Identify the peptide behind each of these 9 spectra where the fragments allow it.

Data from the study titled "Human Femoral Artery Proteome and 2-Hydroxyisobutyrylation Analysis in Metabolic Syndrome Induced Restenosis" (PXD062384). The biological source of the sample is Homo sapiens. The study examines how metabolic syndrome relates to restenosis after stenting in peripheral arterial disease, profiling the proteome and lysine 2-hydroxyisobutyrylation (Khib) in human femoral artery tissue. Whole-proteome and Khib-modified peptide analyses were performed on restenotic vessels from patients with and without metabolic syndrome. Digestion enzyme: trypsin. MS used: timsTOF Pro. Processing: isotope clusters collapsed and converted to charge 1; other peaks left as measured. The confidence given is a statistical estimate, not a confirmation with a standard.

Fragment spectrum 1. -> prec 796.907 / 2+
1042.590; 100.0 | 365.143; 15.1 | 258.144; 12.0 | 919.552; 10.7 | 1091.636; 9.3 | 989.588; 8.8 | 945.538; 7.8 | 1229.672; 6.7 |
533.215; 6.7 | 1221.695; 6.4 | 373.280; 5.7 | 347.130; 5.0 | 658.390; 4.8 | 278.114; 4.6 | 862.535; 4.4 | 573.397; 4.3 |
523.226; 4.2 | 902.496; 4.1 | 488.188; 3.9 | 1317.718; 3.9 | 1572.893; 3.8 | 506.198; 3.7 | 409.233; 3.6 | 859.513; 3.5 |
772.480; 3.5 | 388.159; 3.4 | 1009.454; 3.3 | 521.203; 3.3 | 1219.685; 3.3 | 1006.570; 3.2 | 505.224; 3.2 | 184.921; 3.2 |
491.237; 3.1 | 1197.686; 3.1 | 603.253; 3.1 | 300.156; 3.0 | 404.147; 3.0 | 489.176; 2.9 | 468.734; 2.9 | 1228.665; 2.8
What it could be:
- YNSWPSSLQELLR [0.90]
Fragment assignments:
278.114 → b2
365.143 → b3
533.215 → b4-H2O
658.390 → y5
945.538 → y8
1042.590 → y9
1228.665 → y10

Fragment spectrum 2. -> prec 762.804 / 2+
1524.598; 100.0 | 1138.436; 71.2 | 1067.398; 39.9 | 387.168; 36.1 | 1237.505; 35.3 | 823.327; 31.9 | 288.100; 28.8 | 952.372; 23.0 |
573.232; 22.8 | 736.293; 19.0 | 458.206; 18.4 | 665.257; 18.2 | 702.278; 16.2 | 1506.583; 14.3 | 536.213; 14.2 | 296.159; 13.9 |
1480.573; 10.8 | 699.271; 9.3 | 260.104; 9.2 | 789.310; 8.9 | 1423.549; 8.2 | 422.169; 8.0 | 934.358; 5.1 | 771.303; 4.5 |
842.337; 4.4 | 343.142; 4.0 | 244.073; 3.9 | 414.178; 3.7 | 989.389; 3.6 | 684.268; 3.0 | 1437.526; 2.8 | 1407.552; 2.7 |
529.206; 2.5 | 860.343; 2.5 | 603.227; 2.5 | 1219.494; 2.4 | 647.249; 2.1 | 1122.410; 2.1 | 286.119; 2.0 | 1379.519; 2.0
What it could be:
- (+26.02)-TC(+57.02)VADESAENC(+57.02)DK [0.85]
Fragment assignments:
260.104 → a2
288.100 → b2
387.168 → b3
422.169 → y3
458.206 → b4
536.213 → y4
573.232 → b5
647.249 → y5-H2O
665.257 → y5
684.268 → b6-H2O
699.271 → y12²⁺
702.278 → b6
736.293 → y6
771.303 → b7-H2O
789.310 → b7
823.327 → y7
842.337 → b8-H2O
860.343 → b8
934.358 → y8-H2O
952.372 → y8
989.389 → b9
1067.398 → y9
1138.436 → y10
1219.494 → y11-H2O
1237.505 → y11
1379.519 → y12-H2O
1524.598 → precursor

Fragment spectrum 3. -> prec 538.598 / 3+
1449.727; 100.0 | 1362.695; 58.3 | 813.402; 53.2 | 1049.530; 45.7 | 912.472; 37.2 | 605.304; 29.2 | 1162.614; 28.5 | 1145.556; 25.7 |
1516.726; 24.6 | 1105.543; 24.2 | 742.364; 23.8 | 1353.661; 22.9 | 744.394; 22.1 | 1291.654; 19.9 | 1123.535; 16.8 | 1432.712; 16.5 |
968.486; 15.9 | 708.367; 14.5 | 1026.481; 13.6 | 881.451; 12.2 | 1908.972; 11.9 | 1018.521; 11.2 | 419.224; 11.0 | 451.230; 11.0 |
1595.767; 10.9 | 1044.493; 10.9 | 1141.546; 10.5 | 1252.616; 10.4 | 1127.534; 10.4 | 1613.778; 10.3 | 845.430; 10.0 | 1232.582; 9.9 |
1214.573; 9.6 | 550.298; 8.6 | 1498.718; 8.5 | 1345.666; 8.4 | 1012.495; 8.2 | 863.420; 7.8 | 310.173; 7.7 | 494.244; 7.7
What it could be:
- PYTFHSHGITYYK [0.99]
Fragment assignments:
310.173 → y2
744.394 → y6
881.451 → y7
968.486 → y8
1105.543 → y9
1123.535 → b10-H2O
1141.546 → b10
1252.616 → y10
1353.661 → y11
1498.718 → y12-H2O
1516.726 → y12
1613.778 → precursor

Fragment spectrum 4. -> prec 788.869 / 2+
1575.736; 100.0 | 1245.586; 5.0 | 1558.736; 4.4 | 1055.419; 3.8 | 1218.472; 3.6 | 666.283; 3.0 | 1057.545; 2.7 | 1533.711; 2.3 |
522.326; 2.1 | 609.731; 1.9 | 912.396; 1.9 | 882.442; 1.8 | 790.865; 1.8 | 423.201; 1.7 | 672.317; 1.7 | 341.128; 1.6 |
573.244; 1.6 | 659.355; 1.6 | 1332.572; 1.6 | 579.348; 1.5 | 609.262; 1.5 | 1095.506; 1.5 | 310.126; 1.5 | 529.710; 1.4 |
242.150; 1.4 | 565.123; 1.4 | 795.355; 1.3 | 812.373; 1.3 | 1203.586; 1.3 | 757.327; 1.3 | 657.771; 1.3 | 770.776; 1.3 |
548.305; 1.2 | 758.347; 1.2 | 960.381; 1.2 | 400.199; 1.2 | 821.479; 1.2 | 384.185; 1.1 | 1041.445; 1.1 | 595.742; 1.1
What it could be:
- GGNTMTGDAIDYLVK, carrying a sodium ion in place of a proton (+21.982 Da) at an undetermined site [0.40]
Fragment assignments:
522.326 → y4
821.479 → y7
1055.419 → b11
1218.472 → b12

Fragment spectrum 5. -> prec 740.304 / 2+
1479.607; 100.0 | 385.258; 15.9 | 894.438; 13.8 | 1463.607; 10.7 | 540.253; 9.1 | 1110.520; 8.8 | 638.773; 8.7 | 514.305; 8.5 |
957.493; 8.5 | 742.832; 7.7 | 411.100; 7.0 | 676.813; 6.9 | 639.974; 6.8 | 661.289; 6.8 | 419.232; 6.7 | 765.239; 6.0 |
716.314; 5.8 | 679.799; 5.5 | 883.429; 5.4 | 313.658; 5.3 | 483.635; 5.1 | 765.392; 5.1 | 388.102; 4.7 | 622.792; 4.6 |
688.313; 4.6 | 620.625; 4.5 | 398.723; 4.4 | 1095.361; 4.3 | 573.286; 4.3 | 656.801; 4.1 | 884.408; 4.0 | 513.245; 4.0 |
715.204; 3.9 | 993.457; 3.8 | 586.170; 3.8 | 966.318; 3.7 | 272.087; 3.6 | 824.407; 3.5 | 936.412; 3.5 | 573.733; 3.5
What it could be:
- C(+119.00)FSEENHEPLR [0.85]
Fragment assignments:
385.258 → y3
514.305 → y4
586.170 → b4
715.204 → b5
765.392 → y6
894.438 → y7
966.318 → b7
1095.361 → b8
1110.520 → y9
1479.607 → precursor

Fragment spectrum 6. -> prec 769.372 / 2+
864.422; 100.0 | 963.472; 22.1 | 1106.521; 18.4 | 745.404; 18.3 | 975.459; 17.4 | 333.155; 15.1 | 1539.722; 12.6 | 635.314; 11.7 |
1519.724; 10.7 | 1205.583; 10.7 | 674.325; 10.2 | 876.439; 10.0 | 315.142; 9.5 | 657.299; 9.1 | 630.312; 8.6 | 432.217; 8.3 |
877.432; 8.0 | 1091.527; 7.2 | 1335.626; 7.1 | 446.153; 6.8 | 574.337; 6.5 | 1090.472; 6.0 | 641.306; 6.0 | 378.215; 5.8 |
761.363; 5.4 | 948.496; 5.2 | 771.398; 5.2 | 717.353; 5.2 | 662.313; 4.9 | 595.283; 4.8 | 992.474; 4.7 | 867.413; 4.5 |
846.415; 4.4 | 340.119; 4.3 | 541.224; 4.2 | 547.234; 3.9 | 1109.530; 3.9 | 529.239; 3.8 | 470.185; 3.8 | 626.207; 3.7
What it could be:
- NAFVNQPTADLHPN [0.90]
Fragment assignments:
315.142 → b3-H2O
333.155 → b3
432.217 → b4
529.239 → b5-NH3
595.283 → y5
635.314 → internal PTADLH
657.299 → b6-NH3
674.325 → b6
846.415 → y8-H2O
864.422 → y8
975.459 → y9-NH3
992.474 → y9
1106.521 → y10
1205.583 → y11
1335.626 → y12-NH3

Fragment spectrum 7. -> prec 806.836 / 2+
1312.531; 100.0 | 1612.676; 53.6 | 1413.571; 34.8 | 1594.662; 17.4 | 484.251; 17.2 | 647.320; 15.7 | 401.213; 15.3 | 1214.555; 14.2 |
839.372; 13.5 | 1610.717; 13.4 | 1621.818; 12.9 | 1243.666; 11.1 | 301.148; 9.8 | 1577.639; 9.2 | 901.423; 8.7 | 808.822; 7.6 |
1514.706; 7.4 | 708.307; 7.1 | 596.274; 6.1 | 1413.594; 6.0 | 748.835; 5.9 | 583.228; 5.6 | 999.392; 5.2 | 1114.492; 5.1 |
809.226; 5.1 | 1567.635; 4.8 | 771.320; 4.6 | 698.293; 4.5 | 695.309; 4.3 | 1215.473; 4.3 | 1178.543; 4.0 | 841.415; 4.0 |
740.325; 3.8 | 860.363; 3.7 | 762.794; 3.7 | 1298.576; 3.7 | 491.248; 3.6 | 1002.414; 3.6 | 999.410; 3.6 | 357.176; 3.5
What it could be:
- AQTPESC(+57.02)GSLT(+79.97)PER [0.98]
Fragment assignments:
301.148 → b3
401.213 → y3
484.251 → y4-H3PO4
596.274 → b6-H2O
695.309 → y5
698.293 → y12-H2O²⁺
762.794 → y13-NH3²⁺
771.320 → y13²⁺
839.372 → y7
901.423 → y8-H3PO4
999.392 → y8
1114.492 → b11-H3PO4
1214.555 → y11-H3PO4
1215.473 → y10
1312.531 → y11
1413.571 → y12
1612.676 → precursor

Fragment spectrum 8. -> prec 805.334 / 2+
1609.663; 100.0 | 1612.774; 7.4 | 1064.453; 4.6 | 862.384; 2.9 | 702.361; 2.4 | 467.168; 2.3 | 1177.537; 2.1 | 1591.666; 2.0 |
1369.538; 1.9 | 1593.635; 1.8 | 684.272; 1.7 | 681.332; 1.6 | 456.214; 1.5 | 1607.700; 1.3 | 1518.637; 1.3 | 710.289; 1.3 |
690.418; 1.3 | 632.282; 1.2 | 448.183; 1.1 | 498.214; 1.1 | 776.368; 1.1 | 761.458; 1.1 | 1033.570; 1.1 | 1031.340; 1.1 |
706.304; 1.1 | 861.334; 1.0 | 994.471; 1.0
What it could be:
- LESDVSAQMEYC(+57.02)R and a sodium ion in place of a proton (+21.982 Da), position not fixed by the fragments [0.40]
Fragment assignments:
467.168 → b4
498.214 → y3
706.304 → b7-H2O
1609.663 → precursor

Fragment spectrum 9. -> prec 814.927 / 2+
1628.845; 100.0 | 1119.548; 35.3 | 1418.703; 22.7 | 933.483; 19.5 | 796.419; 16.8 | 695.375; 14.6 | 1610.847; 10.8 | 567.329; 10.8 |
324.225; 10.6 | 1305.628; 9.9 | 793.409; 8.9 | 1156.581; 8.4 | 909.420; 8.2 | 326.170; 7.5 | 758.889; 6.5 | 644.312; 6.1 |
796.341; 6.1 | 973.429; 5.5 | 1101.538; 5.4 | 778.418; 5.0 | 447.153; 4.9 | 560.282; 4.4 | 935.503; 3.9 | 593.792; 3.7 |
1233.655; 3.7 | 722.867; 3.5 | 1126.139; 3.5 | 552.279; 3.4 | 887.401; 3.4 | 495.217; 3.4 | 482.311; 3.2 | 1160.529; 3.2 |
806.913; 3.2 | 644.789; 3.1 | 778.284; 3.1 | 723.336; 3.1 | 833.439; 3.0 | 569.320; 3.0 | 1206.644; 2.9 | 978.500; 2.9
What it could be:
- (+26.02)-LALWGEHTGQLYSK [0.85]
Fragment assignments:
324.225 → b3
560.282 → b10²⁺
567.329 → b5
644.312 → y11-H2O²⁺
644.789 → y11-NH3²⁺
695.375 → y6
778.418 → y7-H2O
796.419 → y7
833.439 → b7
933.483 → y8
1101.538 → b10-H2O
1119.548 → b10
1305.628 → y11
1418.703 → y12
1628.845 → precursor